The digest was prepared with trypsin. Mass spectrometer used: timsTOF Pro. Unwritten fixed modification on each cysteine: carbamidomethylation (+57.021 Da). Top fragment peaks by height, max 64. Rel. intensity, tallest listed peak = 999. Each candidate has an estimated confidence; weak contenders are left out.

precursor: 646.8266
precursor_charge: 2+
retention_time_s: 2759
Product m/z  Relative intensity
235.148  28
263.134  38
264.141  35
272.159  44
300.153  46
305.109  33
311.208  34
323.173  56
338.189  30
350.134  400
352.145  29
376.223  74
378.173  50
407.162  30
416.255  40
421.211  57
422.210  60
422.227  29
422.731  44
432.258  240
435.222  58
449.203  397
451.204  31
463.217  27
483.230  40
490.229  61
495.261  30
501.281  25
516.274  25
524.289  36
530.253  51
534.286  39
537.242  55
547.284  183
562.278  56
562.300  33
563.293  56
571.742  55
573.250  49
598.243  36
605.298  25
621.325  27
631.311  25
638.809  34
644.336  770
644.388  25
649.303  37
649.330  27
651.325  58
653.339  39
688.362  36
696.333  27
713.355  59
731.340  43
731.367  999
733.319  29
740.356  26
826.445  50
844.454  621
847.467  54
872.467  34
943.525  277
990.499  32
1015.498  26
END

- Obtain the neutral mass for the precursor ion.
  It comes to 1291.639 Da, via (m/z − 1.00728) × 2.

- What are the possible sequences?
  ADYVISPN(deam)GISR
Assignment confidence: 90%
Other possibilities: nothing close

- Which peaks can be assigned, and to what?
  432.258 y4
547.284 y5 +N(deam)
644.336 y6 +P
731.367 y7 +S
844.454 y8 +I
422.731 y8(2+)
943.525 y9 +V
350.134 b3 +ADY
449.203 b4 +V
649.330 b6 +IS
530.253 y5-NH3
713.355 y7-H2O
826.445 y8-H2O
631.311 b6-H2O
421.211 a4
621.325 a6
376.223 int(YVI)

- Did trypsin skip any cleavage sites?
  Missed cleavages: none.

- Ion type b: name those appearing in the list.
  b3, b4 and b6.

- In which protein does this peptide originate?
  Starch-binding associating with outer membrane (SAMN05444388_11738, A0A1M5VFK1), residues 451 to 462.

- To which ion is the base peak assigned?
  mz=731.367; ion=y7; description=the last 7 residues (SPNGISR), charge 1+